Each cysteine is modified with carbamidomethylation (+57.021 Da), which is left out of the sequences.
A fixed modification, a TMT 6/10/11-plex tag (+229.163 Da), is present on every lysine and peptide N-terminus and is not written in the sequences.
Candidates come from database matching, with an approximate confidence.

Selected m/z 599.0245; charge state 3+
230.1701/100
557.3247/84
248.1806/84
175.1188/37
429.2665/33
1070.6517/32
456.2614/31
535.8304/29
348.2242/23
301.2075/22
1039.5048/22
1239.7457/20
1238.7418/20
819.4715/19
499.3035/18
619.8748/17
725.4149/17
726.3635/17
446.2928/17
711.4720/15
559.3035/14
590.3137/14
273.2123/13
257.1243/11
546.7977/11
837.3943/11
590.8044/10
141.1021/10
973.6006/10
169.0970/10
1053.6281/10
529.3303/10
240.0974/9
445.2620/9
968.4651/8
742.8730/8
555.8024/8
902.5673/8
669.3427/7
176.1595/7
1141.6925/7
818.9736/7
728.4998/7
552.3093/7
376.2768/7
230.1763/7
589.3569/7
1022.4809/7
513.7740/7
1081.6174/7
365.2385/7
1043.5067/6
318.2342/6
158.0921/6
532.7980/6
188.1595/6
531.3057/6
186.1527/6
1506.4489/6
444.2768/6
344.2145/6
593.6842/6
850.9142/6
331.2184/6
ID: AQQPAPASSPVKR
Match probability: 99%
Molecular formula: C73[13C]8H137N21[15N]2O22; Calculated monoisotopic mass: 1794.0518 Da; Explained intensity: 49%; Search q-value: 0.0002; Precursor neutral mass: 1794.052 Da
Annotation: 158.0921 y1-17 | 175.1188 y1 | 230.1701 whole tag | 273.2123 a1 | 301.2075 b1 | 429.2665 b2 | 529.3303 a3 | 535.8304 y8^2 | 557.3247 b3 | 619.8748 y10^2 | 711.4720 y4-17 | 725.4149 b5 | 728.4998 y4 | 902.5673 y6 | 973.6006 y7 | 1053.6281 y8-17 | 1070.6517 y8 | 1141.6925 y9 | 1238.7418 y10 | 1239.7457 y10 isotope

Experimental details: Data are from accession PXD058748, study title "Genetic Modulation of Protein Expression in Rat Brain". Biological source: Rattus norvegicus. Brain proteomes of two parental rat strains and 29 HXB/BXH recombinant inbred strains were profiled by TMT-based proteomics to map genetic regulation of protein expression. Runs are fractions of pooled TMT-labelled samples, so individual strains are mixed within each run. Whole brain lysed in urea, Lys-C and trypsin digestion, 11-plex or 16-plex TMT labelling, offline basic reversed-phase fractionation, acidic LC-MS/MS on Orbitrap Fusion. Sample details: material: whole brain. Proteins were subjected to digestion with trypsin. Instrument = Orbitrap Fusion; fragmentation = HCD.